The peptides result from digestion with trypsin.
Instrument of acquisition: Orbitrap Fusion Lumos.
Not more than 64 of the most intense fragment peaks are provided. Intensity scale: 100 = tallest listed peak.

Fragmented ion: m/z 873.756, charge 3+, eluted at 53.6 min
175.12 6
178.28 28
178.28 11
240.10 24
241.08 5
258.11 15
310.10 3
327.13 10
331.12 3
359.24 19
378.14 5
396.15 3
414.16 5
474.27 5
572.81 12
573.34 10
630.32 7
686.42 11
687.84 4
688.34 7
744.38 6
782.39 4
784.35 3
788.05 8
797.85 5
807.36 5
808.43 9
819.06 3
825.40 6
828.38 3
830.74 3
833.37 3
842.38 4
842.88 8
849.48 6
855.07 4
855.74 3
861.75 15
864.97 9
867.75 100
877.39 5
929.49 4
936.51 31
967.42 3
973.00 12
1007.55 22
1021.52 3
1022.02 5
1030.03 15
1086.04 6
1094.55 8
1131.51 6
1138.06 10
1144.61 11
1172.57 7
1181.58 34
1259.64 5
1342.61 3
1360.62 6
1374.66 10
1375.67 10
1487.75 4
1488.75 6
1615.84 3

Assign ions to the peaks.
175.12	y1 +R
359.24	y3 +LA
474.27	y4 +D
573.34	y5 +V
686.42	y6 +I
849.48	y7 +Y
936.51	y8 +S
1007.55	y9 +A
1144.61	y10 +H
572.81	y10(2+)
1259.64	y11 +D
630.32	y11(2+)
1374.66	y12 +D
687.84	y12(2+)
1487.75	y13 +I
744.38	y13(2+)
1615.84	y14 +K
808.43	y14(2+)
864.97	y15(2+) +I
929.49	y16(2+) +E
973.00	y17(2+) +S
1030.03	y18(2+) +N
1094.55	y19(2+) +E
1138.06	y20(2+) +S
1181.58	y21(2+) +S
788.05	y21(3+)
830.74	y22(3+) +Q
258.11	b2 +EQ
1360.62	b12
842.38	b15(2+) +DHA
967.42	b17(2+) +SY
1021.52	y18-NH3(2+)
1086.04	y19-NH3(2+)
1172.57	y21-H2O(2+)
240.10	b2-H2O
241.08	b2-NH3
327.13	b3-H2O
414.16	b4-H2O
1342.61	b12-H2O
797.85	b14-H2O(2+)
833.37	b15-H2O(2+)
867.75	parent-H2O(3+)
331.12	internal SEN
842.88	b15(2+) M+1
1022.02	y18-NH3(2+) M+1
1375.67	y12 M+1
1488.75	y13 M+1

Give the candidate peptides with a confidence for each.
EQSSENSEIKIDDHASYIVDLAR 99%